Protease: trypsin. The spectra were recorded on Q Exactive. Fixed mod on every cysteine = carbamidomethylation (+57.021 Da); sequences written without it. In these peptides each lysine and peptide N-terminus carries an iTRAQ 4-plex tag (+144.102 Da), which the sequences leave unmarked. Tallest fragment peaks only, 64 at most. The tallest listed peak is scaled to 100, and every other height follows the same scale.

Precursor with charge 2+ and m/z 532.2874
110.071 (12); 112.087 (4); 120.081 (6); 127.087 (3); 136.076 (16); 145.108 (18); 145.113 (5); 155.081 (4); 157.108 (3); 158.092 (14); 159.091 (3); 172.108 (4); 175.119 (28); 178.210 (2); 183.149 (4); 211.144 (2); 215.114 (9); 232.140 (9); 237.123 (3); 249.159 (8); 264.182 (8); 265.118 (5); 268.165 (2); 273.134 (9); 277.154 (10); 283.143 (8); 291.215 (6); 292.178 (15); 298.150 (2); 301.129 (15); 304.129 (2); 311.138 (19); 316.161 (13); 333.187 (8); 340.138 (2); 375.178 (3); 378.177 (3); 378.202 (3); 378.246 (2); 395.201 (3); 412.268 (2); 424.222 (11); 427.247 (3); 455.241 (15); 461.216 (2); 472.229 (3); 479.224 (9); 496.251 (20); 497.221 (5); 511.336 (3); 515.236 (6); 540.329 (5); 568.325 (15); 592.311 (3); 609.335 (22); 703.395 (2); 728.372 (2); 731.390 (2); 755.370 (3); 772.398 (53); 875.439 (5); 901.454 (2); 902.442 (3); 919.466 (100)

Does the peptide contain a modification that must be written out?
None.

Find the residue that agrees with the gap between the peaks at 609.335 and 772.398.
Between the peaks lies a gap of 163.063, matching tyrosine (Y), for which the residue mass is 163.063.

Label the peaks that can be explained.
175.119 (y1), 232.140 (y2), 333.187 (y3), 496.251 (y4), 609.335 (y5), 772.398 (y6), 292.178 (b1), 455.241 (b2), 568.325 (b3), 731.390 (b4), 157.108 (y1-H2O), 158.092 (y1-NH3), 215.114 (y2-NH3), 316.161 (y3-NH3), 479.224 (y4-NH3), 592.311 (y5-NH3), 755.370 (y6-NH3), 264.182 (a1), 427.247 (a2), 540.329 (a3), 703.395 (a4), 237.123 (int YT-CO), 249.159 (int YL-CO), 265.118 (int YT), 277.154 (int YL), 378.202 (int LYT), 112.087 (imm. R-NH3), 120.081 (imm. F), 136.076 (imm. Y), 145.108 (tag ion)

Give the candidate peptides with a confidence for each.
FYLYTGR (99%)

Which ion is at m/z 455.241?
Peak m/z 455.241 -> b2: the first 2 residues (FY), charge 1+.

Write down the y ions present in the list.
y1, y2, y3, y4, y5 and y6.

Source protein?
Tryptophan--tRNA ligase, cytoplasmic (Wars1, P32921), residues 160 to 166.